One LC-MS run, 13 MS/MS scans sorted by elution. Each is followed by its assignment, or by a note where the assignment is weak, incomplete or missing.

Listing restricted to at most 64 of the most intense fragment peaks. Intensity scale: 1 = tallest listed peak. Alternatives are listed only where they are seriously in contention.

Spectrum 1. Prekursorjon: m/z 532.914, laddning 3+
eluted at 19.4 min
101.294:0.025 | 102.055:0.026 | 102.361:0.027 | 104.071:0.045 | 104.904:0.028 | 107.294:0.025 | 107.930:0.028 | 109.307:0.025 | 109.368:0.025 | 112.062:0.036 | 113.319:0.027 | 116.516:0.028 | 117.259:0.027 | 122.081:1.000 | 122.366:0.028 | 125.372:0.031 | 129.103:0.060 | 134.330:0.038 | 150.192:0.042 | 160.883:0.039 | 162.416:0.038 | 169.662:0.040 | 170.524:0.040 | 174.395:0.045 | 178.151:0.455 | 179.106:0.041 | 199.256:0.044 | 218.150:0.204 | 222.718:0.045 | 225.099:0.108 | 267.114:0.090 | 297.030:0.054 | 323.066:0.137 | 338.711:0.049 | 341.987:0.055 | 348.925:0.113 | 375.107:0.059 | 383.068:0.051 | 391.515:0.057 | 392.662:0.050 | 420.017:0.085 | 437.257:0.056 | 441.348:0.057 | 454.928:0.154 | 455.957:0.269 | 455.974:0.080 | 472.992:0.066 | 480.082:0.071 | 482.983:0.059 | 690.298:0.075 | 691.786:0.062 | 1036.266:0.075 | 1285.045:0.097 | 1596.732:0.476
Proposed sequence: unknown
Observed mass: 1595.720 Da

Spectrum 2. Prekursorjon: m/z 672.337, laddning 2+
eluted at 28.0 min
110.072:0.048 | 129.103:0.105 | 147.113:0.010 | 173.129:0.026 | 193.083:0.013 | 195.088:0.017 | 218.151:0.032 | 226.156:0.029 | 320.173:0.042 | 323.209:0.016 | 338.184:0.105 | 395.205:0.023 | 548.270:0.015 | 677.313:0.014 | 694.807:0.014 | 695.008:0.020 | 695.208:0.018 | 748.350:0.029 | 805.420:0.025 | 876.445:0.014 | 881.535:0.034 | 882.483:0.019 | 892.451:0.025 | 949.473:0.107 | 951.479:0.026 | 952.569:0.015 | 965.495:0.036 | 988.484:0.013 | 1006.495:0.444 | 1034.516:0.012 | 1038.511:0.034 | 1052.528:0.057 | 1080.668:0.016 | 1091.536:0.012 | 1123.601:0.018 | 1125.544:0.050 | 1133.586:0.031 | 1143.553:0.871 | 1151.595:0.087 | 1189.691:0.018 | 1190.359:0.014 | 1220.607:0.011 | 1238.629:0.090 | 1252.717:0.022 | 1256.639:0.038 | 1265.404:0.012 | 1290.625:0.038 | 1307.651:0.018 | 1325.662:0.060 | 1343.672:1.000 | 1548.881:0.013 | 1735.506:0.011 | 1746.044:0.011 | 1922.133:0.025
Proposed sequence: no peptide assigned
Observed mass: 1342.659 Da

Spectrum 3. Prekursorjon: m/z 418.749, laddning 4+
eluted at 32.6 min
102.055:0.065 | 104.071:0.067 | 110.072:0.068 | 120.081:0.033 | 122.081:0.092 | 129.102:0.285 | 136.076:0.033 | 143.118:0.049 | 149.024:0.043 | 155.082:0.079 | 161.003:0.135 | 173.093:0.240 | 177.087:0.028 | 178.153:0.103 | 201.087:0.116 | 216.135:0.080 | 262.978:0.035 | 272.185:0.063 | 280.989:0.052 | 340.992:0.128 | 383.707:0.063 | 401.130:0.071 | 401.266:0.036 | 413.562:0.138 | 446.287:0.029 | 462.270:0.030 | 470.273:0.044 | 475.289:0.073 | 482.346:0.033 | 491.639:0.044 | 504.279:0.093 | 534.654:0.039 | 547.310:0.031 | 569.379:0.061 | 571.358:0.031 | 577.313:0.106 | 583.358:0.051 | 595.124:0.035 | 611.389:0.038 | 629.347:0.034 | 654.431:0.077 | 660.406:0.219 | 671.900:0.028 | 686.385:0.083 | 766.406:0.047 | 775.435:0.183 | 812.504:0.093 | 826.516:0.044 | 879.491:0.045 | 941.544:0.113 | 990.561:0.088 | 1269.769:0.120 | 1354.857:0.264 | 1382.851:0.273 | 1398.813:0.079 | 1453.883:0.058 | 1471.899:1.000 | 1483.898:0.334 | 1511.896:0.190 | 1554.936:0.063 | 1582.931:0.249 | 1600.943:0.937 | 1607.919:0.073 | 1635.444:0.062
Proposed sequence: AEIRLVSKDGKSKGIA (confident, 98%)
Modifications: none
Molecular formula: C72H130N22O23
Intensity explained: 46%
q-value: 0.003
Observed mass: 1670.967 Da
Residues whose order the peaks leave open: I3-R4, S7-K8, G10-K11, S12-I15
Peak annotations: [(102.055, "E immonium"), (173.093, "a2"), (201.087, "b2"), (216.135, "internal SK"), (470.273, "b4"), (475.289, "y5"), (482.346, "internal IRLV"), (583.358, "b5"), (660.406, "y7"), (775.435, "y8"), (990.561, "y10"), (1453.883, "y14-18"), (1471.899, "y14"), (1554.936, "a15"), (1582.931, "b15"), (1600.943, "y15")]

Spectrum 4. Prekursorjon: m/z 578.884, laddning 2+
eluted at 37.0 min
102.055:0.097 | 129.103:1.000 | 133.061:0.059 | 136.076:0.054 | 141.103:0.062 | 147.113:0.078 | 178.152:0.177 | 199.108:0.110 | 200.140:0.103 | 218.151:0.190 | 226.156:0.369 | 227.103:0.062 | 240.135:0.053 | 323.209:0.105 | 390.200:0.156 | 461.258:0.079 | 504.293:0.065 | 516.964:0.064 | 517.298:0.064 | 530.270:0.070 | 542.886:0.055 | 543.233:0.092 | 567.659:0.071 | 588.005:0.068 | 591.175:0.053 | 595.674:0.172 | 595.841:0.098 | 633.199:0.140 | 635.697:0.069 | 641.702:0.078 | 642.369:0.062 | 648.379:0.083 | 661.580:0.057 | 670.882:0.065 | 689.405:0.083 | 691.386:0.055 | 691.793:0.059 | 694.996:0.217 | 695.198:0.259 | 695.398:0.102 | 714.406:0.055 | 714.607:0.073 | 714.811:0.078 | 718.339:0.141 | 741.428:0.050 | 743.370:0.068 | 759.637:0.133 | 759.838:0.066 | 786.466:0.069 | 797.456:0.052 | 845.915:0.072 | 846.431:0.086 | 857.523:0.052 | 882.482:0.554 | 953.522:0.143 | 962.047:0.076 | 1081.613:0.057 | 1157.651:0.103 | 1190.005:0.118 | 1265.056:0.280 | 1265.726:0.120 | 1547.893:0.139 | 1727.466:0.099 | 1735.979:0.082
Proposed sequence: none found
Observed mass: 1155.753 Da

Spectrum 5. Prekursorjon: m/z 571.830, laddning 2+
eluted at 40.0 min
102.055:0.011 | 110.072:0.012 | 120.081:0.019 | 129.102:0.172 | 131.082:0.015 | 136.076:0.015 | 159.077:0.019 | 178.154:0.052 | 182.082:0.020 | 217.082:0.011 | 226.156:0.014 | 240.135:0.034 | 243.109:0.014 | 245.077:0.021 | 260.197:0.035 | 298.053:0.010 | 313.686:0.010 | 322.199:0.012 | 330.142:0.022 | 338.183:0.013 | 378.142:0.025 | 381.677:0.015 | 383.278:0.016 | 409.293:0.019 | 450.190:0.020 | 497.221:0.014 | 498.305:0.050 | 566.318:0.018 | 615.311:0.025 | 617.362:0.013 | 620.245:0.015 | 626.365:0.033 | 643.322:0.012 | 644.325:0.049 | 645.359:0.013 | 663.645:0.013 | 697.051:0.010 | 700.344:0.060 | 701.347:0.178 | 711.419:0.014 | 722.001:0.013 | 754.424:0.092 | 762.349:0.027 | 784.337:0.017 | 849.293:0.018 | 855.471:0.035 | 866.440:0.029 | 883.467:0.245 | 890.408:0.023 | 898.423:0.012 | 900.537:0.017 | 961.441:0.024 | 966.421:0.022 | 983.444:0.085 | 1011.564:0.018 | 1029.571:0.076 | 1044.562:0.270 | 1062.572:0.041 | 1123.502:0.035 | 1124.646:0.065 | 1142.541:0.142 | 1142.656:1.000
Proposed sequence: RLLDQQEKL (probable, 90%)
Modifications: none
Molecular formula: C49H87N15O16
Intensity explained: 46%
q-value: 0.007
Observed mass: 1141.645 Da
Residues whose order the peaks leave open: R1-L3
Peak annotations: [(102.055, "E immonium"), (260.197, "y2"), (313.686, "b5(2+)"), (383.278, "b3"), (498.305, "b4"), (626.365, "b5"), (645.359, "y5"), (754.424, "b6"), (855.471, "a7"), (866.440, "b7-17"), (883.467, "b7"), (1011.564, "b8"), (1142.656, "parent")]

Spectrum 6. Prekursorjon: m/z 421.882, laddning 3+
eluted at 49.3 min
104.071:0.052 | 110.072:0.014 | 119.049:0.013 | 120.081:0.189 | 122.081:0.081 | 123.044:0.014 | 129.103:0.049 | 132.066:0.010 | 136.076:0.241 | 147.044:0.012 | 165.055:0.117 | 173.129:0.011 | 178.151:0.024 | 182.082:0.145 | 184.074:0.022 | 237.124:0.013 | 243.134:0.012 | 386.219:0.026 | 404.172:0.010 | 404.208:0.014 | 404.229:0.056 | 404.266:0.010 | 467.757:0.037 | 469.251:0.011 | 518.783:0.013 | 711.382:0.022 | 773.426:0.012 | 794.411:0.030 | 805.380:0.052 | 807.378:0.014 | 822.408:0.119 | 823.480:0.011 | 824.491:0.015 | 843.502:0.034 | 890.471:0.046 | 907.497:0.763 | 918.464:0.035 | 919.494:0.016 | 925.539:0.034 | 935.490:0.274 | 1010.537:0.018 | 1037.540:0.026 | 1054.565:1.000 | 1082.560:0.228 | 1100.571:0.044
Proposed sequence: YTMRRGGLFY (probable, 90%)
Modifications: none
Molecular formula: C58H86N16O14S
Intensity explained: 79%
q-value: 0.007
Observed mass: 1262.624 Da
Residues whose order the peaks leave open: T2-G7
Peak annotations: [(120.081, "F immonium"), (136.076, "Y immonium"), (182.082, "y1"), (237.124, "a2"), (794.411, "a7"), (805.380, "b7-17"), (822.408, "b7"), (907.497, "a8"), (918.464, "b8-17"), (935.490, "b8"), (1054.565, "a9"), (1082.560, "b9"), (1100.571, "y9")]

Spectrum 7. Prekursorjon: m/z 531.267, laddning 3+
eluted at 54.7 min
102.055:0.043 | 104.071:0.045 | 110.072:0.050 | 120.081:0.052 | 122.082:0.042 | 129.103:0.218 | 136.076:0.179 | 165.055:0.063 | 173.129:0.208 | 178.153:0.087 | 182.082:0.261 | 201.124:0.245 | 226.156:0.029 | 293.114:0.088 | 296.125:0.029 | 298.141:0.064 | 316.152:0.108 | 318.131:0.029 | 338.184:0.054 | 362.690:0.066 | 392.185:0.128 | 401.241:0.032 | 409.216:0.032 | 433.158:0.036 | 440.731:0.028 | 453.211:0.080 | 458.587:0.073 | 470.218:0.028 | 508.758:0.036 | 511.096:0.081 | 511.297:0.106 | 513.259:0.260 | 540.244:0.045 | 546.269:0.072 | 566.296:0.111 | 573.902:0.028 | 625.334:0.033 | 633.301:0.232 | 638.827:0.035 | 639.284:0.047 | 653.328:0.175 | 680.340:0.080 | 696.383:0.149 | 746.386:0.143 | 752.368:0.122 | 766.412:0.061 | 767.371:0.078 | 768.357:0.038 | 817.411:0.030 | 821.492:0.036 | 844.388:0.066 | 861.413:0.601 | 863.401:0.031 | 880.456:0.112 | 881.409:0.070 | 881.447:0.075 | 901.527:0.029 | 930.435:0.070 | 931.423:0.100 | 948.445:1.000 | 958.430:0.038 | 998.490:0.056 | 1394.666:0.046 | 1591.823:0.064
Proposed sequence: no reliable match
Observed mass: 1590.779 Da

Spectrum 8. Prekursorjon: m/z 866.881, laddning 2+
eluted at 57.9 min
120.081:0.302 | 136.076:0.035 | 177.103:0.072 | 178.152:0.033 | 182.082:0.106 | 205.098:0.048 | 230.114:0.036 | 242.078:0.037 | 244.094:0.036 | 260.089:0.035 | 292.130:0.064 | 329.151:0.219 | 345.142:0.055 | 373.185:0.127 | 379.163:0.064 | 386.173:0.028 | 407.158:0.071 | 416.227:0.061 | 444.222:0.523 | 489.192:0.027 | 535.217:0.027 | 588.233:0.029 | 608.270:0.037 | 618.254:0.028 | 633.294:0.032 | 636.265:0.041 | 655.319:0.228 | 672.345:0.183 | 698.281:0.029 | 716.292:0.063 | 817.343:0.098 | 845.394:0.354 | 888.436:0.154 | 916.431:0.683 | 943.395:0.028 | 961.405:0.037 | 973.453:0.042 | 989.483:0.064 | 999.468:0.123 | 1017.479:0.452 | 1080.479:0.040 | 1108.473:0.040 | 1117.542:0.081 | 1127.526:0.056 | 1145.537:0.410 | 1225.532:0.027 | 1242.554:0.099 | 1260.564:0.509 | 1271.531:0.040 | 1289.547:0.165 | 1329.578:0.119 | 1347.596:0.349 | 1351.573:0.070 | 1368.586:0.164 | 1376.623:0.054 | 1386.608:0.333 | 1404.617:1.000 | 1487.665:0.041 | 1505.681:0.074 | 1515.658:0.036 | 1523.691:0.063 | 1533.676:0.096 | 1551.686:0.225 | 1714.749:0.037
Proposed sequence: no reliable match
Observed mass: 1731.747 Da

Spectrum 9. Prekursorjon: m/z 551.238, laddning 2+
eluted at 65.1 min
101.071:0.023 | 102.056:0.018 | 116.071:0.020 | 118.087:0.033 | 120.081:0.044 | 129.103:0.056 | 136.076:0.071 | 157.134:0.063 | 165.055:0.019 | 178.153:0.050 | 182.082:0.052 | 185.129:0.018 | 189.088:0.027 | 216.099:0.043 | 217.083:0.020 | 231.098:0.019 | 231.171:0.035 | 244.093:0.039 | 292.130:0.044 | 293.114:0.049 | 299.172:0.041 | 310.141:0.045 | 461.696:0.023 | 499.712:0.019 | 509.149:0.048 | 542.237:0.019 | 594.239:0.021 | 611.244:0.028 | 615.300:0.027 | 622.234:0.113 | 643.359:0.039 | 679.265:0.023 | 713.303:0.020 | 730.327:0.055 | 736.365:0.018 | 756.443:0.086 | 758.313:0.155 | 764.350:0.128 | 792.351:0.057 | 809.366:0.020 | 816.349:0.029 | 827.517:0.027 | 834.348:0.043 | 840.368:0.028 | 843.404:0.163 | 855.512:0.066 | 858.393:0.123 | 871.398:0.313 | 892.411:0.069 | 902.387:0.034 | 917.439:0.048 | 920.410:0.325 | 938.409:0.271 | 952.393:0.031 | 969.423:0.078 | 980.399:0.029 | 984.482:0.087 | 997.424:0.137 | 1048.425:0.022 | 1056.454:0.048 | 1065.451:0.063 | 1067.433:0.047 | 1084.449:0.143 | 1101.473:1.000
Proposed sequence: unknown
Observed mass: 1100.461 Da

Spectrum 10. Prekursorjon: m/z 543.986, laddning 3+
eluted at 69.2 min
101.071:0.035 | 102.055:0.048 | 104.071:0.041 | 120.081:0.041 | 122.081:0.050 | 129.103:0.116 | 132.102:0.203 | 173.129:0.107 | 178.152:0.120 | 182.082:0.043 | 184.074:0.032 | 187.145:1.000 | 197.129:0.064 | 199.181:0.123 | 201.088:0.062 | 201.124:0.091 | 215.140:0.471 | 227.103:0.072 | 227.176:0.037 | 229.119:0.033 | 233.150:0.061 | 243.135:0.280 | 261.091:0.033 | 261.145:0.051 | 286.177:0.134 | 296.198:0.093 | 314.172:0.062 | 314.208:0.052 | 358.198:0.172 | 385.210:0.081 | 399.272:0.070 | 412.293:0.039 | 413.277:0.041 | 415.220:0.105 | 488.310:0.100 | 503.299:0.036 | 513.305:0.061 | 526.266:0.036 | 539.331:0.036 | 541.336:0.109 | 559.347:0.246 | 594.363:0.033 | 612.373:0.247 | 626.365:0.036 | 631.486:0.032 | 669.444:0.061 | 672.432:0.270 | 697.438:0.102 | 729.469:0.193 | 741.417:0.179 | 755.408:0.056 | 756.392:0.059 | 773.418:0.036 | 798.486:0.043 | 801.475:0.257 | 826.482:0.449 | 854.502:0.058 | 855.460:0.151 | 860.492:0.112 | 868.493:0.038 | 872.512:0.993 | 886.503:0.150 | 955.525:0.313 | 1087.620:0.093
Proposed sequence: unidentified
Observed mass: 1628.936 Da
Some peaks fit a peptide that may have been co-isolated: TLAEIAKVEL, charge 2, m/z 543.82; its peaks: y1 132.102, b2 215.140, y2 261.145, b3 286.177, b4 415.220, y4 488.310, y5 559.347, y6 672.432, y7 801.475, y8 872.512

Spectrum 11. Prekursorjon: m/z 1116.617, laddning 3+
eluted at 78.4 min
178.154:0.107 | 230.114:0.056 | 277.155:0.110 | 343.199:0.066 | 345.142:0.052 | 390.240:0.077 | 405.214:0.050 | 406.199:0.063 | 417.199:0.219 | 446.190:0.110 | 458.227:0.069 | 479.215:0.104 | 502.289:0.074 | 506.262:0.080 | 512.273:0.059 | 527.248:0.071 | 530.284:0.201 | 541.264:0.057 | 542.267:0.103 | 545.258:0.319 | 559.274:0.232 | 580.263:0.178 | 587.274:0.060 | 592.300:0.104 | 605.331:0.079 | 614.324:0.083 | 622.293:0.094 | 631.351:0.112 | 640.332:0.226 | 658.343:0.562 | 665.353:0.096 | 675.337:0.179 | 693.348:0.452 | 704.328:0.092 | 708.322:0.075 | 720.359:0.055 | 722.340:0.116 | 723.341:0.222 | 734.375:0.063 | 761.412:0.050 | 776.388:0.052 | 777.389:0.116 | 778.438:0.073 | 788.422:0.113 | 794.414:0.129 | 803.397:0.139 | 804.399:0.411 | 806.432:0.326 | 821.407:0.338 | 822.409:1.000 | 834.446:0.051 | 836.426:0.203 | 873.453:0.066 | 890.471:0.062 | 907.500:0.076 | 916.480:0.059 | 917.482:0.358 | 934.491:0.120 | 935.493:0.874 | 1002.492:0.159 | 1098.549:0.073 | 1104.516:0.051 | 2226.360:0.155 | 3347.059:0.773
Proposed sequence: no confident match
Observed mass: 3346.829 Da

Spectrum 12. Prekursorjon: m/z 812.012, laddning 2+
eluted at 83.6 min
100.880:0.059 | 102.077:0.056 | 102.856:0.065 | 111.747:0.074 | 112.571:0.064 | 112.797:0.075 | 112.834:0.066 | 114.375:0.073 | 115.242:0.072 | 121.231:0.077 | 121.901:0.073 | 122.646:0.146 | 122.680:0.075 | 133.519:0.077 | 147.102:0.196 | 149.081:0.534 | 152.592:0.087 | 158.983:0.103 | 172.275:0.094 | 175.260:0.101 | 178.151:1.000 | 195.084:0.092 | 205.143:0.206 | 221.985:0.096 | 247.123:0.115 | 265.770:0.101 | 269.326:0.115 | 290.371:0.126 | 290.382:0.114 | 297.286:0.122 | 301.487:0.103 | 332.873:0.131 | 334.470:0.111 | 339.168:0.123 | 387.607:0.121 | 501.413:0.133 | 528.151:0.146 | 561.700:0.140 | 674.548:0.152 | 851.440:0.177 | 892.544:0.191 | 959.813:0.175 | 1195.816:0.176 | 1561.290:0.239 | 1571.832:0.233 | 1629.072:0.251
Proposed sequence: no reliable match
Observed mass: 1622.009 Da

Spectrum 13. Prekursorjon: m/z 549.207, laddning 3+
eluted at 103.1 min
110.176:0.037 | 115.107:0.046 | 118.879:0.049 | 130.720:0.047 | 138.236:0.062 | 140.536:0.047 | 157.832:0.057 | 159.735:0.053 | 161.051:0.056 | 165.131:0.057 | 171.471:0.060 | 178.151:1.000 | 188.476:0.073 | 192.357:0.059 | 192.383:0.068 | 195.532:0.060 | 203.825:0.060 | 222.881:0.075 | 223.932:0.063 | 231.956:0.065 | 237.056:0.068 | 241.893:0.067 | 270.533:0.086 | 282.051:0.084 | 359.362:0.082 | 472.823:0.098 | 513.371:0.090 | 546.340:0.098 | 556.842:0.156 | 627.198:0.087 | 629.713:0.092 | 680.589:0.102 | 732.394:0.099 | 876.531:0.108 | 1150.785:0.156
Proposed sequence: unassigned
Observed mass: 1644.599 Da

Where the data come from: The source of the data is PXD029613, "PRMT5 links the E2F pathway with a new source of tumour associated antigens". The biological material was derived from Homo sapiens. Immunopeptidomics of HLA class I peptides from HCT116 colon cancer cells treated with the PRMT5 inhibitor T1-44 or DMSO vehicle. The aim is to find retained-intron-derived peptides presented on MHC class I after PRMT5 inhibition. Recorded for this sample: strain: HCT116; material: colon cancer cells. These peptides were analyzed without prior protease digestion. The instrument in this experiment was Orbitrap Fusion Lumos.